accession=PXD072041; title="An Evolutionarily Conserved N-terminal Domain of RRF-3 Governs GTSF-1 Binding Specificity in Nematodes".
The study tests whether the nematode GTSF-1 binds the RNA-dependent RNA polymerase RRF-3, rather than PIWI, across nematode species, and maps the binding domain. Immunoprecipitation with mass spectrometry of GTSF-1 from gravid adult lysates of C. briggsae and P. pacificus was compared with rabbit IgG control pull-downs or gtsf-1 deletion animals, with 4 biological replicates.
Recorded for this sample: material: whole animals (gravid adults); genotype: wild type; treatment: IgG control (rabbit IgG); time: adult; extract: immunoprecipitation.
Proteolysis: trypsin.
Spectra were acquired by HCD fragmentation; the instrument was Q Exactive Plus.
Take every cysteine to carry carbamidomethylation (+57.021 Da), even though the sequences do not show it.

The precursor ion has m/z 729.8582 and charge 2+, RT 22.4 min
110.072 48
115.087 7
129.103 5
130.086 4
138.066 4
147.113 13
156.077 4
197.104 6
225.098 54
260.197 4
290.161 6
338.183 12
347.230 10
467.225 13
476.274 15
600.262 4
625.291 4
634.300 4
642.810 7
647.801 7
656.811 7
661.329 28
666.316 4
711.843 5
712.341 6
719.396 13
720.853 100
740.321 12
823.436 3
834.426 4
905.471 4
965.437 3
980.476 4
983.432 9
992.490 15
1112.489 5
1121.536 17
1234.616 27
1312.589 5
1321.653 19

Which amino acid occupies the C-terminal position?
Lysine, K.

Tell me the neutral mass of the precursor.
First m/z − 1.00728, then × 2: 1457.702 Da.

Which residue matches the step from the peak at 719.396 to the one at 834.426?
It works out to 115.030, which fits aspartate (D) (residue mass 115.027).

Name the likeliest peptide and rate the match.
{"HSIESADKDESIK": "99%"}

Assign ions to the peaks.
147.113 y1 +K, 260.197 y2 +I, 347.230 y3 +S, 476.274 y4 +E, 719.396 y6 +KD, 834.426 y7 +D, 905.471 y8 +A, 992.490 y9 +S, 1121.536 y10 +E, 1234.616 y11 +I, 1321.653 y12 +S, 661.329 y12++, 225.098 b2 +HS, 338.183 b3 +I, 467.225 b4 +E, 625.291 b6 +SA, 740.321 b7 +D, 983.432 b9 +KD, 1112.489 b10 +E, 600.262 b11++ +S, 1312.589 b12 +I, 656.811 b12++, 129.103 y1-H2O, 130.086 y1-NH3, 965.437 b9-H2O, 647.801 b12-H2O++, 197.104 a2, 720.853 p-H2O++, 110.072 immonium H